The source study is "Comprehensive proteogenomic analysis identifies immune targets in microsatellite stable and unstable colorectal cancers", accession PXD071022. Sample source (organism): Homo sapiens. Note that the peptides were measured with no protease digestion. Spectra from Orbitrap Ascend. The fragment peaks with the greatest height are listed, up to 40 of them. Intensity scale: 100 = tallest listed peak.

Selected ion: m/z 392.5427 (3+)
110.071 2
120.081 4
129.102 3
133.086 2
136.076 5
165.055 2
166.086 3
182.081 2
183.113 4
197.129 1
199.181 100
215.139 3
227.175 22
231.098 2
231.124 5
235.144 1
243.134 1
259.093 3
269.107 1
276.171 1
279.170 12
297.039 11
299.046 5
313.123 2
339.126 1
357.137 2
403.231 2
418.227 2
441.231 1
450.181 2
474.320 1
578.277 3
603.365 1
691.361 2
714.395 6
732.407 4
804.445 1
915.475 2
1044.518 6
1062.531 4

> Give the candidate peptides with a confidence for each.
1. IEELLKHMY: 0.99

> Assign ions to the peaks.
y(8)-H2O 1044.518, immonium Y 136.076, y(8) 1062.531, a(2) 215.139, y(4) 578.277, y(3) 450.181, y(7)-H2O 915.475, y(2) 313.123, y(5) 691.361, y(1) 182.081, immonium H 110.071, y(6) 804.445, b(2) 243.134

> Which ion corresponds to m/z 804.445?
At m/z 804.445 the ion is y(6), which denotes the last 6 residues (LLKHMY), charge 1+.

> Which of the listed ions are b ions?
b2.

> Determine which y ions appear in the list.
y1, y2, y3, y4, y5, y6 and y8.